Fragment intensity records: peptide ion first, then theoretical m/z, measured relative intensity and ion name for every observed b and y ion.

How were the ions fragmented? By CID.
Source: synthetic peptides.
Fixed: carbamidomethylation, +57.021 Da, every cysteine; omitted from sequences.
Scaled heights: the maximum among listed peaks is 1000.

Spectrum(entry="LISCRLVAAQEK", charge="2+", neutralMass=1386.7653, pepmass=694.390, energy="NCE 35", peaks=[(227.175,46,"b2+"),(276.155,166,"y2+"),(314.207,16,"b3+"),(323.182,5,"y6++"),(372.215,21,"b6++"),(379.724,9,"y7++"),(404.214,101,"y3+"),(457.268,40,"b8++"),(474.238,16,"b4+"),(475.251,335,"y4+"),(492.787,25,"b9++"),(537.790,62,"y9++"),(546.288,677,"y5+"),(556.816,36,"b10++"),(581.306,588,"y10++"),(621.337,85,"b11++"),(630.339,241,"b5+"),(637.848,122,"y11++"),(645.357,148,"y6+"),(743.423,174,"b6+"),(758.441,167,"y7+"),(842.492,1000,"b7+"),(913.529,759,"b8+"),(914.542,326,"y8+"),(984.566,791,"b9+"),(1074.572,44,"y9+"),(1112.625,702,"b10+"),(1161.604,324,"y10+"),(1241.667,558,"b11+"),(1274.688,7,"y11+")])

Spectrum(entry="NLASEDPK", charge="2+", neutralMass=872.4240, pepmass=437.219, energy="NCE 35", peaks=[(147.113,64,"y1+"),(228.134,396,"b2+"),(244.166,337,"y2+"),(288.137,119,"y5++"),(299.171,161,"b3+"),(359.193,580,"y3+"),(380.198,180,"y7++"),(386.203,56,"b4+"),(488.235,99,"y4+"),(515.246,67,"b5+"),(575.267,276,"y5+"),(630.273,257,"b6+"),(646.304,1000,"y6+"),(727.326,37,"b7+"),(759.388,21,"y7+")])

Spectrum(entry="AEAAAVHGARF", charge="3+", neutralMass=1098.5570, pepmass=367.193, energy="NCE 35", peaks=[(166.086,4,"y1+"),(197.116,1,"y3++"),(201.087,142,"b2+"),(225.627,1,"y4++"),(272.124,16,"b3+"),(294.156,9,"y5++"),(322.187,2,"y2+"),(325.666,5,"b7++"),(343.161,3,"b4+"),(343.690,11,"y6++"),(379.209,18,"y7++"),(389.696,1,"b9++"),(393.224,1,"y3+"),(414.198,2,"b5+"),(414.727,69,"y8++"),(450.246,1000,"y4+"),(467.746,2,"b10++"),(513.267,1,"b6+"),(514.767,39,"y10++"),(587.305,7,"y5+"),(686.373,1,"y6+"),(757.410,1,"y7+"),(828.448,1,"y8+")])

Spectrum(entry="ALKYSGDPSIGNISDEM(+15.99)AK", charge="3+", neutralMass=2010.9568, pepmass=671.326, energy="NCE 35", peaks=[(218.150,4,"y2+"),(282.163,3,"b5++"),(313.223,21,"b3+"),(348.647,2,"y6++"),(365.185,22,"y3+"),(368.187,2,"b7++"),(405.189,27,"y7++"),(416.714,6,"b8++"),(460.230,38,"b9++"),(462.211,34,"y8++"),(476.287,34,"b4+"),(490.721,79,"y9++"),(494.228,78,"y4+"),(516.772,95,"b10++"),(545.282,164,"b11++"),(547.263,92,"y10++"),(563.319,30,"b5+"),(602.304,102,"b12++"),(609.255,161,"y5+"),(620.340,21,"b6+"),(639.306,130,"y12++"),(658.846,490,"b13++"),(696.287,1000,"y6+"),(702.362,103,"b14++"),(725.330,23,"y14++"),(735.367,190,"b7+"),(759.875,50,"b15++"),(768.846,27,"y15++"),(809.371,143,"y7+"),(824.397,21,"b16++"),(832.420,7,"b8+"),(850.378,46,"y16++"),(897.914,15,"b17++"),(914.425,45,"y17++"),(919.452,105,"b9+"),(923.414,123,"y8+"),(933.433,67,"b18++"),(970.967,2,"y18++"),(980.435,371,"y9+"),(1032.536,77,"b10+"),(1089.557,36,"b11+"),(1093.519,21,"y10+"),(1180.551,4,"y11+"),(1203.600,21,"b12+"),(1277.604,3,"y12+"),(1316.684,1,"b13+"),(1536.685,1,"y15+")])

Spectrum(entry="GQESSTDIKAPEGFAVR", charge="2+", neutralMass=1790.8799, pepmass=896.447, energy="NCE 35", peaks=[(274.187,5,"y2+"),(315.130,16,"b3+"),(345.224,23,"y3+"),(402.162,18,"b4+"),(489.194,12,"b5+"),(492.293,15,"y4+"),(509.246,5,"b10++"),(544.317,27,"y10++"),(549.314,214,"y5+"),(590.242,11,"b6+"),(622.294,4,"b12++"),(652.354,56,"y12++"),(678.357,25,"y6+"),(695.870,21,"y13++"),(705.269,97,"b7+"),(724.339,6,"b14++"),(739.386,220,"y14++"),(759.857,9,"b15++"),(775.410,1000,"y7+"),(803.907,136,"y15++"),(809.391,3,"b16++"),(818.353,141,"b8+"),(846.447,843,"y8+"),(867.936,6,"y16++"),(946.448,33,"b9+"),(974.542,625,"y9+"),(1017.485,402,"b10+"),(1087.626,617,"y10+"),(1114.537,7,"b11+"),(1202.653,141,"y11+"),(1243.580,81,"b12+"),(1300.602,5,"b13+"),(1303.700,77,"y12+"),(1390.733,43,"y13+"),(1447.670,13,"b14+"),(1477.765,31,"y14+"),(1518.707,10,"b15+"),(1606.807,17,"y15+"),(1617.776,36,"b16+")])

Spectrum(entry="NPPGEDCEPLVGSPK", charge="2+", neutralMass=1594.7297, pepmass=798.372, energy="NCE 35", peaks=[(244.166,16,"y2+"),(309.156,8,"b3+"),(331.198,12,"y3+"),(349.216,3,"y7++"),(366.177,3,"b4+"),(388.219,60,"y4+"),(487.287,27,"y5+"),(495.220,13,"b5+"),(551.266,3,"y10++"),(600.372,4,"y6+"),(610.247,21,"b6+"),(615.787,3,"y11++"),(644.298,2,"y12++"),(692.824,846,"y13++"),(697.424,110,"y7+"),(741.351,1000,"y14++"),(770.277,8,"b7+"),(826.467,28,"y8+"),(899.320,28,"b8+"),(986.498,87,"y9+"),(1101.525,76,"y10+"),(1109.457,10,"b10+"),(1208.525,39,"b11+"),(1230.567,9,"y11+"),(1265.547,5,"b12+"),(1287.589,65,"y12+"),(1352.579,18,"b13+"),(1384.641,201,"y13+"),(1449.631,1,"b14+"),(1481.694,1,"y14+")])